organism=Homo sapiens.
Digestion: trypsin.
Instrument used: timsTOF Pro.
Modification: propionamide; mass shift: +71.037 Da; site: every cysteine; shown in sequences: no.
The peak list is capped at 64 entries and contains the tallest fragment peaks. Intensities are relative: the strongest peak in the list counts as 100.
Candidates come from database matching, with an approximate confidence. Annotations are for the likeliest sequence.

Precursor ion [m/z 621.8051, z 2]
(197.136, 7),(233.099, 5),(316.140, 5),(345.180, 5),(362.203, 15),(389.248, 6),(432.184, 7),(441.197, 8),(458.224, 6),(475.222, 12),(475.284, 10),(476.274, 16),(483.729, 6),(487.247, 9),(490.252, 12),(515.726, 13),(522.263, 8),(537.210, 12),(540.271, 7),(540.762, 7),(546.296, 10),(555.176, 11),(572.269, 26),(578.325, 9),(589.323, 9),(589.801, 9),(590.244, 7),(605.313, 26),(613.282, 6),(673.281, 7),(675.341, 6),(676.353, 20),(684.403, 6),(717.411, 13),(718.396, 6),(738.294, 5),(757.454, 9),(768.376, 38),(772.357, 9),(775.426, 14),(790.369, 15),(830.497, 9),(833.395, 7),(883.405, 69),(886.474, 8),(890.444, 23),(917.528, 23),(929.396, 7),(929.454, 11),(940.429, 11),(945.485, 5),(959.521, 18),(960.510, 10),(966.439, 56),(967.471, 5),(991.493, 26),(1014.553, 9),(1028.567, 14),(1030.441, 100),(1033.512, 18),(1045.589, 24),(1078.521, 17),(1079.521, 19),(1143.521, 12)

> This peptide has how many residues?
10 residues.

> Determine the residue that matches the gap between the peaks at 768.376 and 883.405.
A difference of 115.029 is observed; it matches aspartate (D), residue mass 115.027.

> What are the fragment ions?
y4 at 476.274, y5 at 605.313, y6 at 768.376, y7 at 883.405, y8 at 1030.441, y8^2 at 515.726, y9 at 1143.521, y9^2 at 572.269, b4 at 475.222, y8-CH4SO at 966.439, y9-CH4SO at 1079.521, y9-CH4SO^2 at 540.271, parent-CH4SO^2 at 589.801, parent-NH3^2 at 613.282, int(M(ox)DYE) at 555.176

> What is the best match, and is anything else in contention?
VIM(ox)DYESLEK
Posterior probability: 99%
Runners-up: none found
Likely interfering peptide: YSTDVSVDEVK (2+), giving y4 at 490.252, y5 at 589.323, y6 at 676.353, y8 at 890.444, y9 at 991.493, y10 at 1078.521